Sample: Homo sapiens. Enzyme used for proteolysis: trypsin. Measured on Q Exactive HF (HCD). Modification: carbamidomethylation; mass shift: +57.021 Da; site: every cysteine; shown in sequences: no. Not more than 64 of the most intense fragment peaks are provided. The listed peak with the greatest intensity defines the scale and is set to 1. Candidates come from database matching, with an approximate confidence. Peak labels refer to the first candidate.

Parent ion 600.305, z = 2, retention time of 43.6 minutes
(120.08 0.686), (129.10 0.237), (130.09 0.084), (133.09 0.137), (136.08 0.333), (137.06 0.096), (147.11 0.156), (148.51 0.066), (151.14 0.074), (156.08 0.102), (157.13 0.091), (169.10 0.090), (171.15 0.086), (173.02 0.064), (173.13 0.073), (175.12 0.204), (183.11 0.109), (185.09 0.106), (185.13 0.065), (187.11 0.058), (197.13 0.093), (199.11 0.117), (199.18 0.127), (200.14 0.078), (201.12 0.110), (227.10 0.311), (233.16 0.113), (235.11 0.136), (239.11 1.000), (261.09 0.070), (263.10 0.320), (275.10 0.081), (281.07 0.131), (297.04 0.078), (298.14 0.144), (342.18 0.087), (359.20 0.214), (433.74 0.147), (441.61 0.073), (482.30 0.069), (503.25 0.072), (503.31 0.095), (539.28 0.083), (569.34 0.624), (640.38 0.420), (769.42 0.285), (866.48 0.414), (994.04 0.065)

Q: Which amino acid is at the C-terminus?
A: Arginine (R)

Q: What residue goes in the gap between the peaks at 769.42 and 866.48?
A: Measured gap 97.06 versus residue mass 97.05: a match to proline (P).

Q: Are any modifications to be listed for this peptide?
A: None.

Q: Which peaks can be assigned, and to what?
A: y1 at 175.12, y3 at 359.20, y5 at 569.34, y6 at 640.38, y7 at 769.42, y8 at 866.48, y8^2+ at 433.74, b2 at 263.10, y3-NH3 at 342.18, a2 at 235.11, internal AP at 169.10, internal PS at 185.09, internal PE-CO at 199.11, internal PE at 227.10, internal APE at 298.14, imm F at 120.08

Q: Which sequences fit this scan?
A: {"FDAPEAPLPSR": "99%"}

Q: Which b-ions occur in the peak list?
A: b2.

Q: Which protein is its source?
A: Serine/threonine-protein kinase mTOR (MTOR, P42345), residues 1122 to 1132.

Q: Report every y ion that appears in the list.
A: y1, y3, y5, y6, y7 and y8.